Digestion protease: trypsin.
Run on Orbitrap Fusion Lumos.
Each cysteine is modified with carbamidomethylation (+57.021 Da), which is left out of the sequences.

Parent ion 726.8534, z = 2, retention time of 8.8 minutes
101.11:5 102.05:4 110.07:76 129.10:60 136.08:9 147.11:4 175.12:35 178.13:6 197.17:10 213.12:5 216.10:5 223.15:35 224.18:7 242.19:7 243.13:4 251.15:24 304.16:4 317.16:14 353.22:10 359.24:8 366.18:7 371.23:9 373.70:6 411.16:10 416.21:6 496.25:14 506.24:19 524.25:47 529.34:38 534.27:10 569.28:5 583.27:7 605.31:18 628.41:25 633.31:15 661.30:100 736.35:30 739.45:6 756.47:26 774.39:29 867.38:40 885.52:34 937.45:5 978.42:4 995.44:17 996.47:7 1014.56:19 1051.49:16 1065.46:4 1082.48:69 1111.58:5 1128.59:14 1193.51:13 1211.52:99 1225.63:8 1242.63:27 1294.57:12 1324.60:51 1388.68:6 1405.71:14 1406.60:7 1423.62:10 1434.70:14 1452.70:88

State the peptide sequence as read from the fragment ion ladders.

With a charge of 2+, the precursor at m/z 726.8534 amounts to 1451.692 Da as a neutral molecule.

y series, read from the C-terminus, starting from water plus a proton (19.018):
y1 175.12: +156.10 = R
y2 304.16: +129.04 = E
y4 534.27: +230.11 = a gap that fits E + T, or M + V (order open)
y5 605.31: +71.04 = A
y6 736.35: +131.04 = M
y7 867.38: +131.03 = M
y8 995.44: +128.06 = Q
y9 1082.48: +87.04 = S
y10 1211.52: +129.04 = E
y11 1324.60: +113.08 = L/I
The last y ion falls 128.10 short of MH+, which corresponds to K

Take a proton (1.007) as the start and read the b series from the N-terminus:
b2 242.19: +241.18 = a gap that fits K + L/I (order open)
b3 371.23: +129.04 = E

Putting the steps together: KLESQMMA{230.11}ER. This is not a full sequence. Leu and Ile weigh the same, so both are written L.

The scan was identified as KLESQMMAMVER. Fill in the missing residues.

230.11 = MV (calculated 230.109)
Calculated mass 1451.693 Da; observed 1451.692 Da.

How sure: 99%
Annotation:
- 175.12: y1
- 304.16: y2
- 534.27: y4
- 605.31: y5
- 736.35: y6
- 867.38: y7
- 995.44: y8
- 1082.48: y9
- 1211.52: y10
- 1324.60: y11
- 242.19: b2
- 371.23: b3
- 978.42: y8-NH3
- 1193.51: y10-H2O
- 224.18: b2-H2O
- 353.22: b3-H2O
- 101.11: a1
- 1452.70: precursor
- 102.05: imm(E)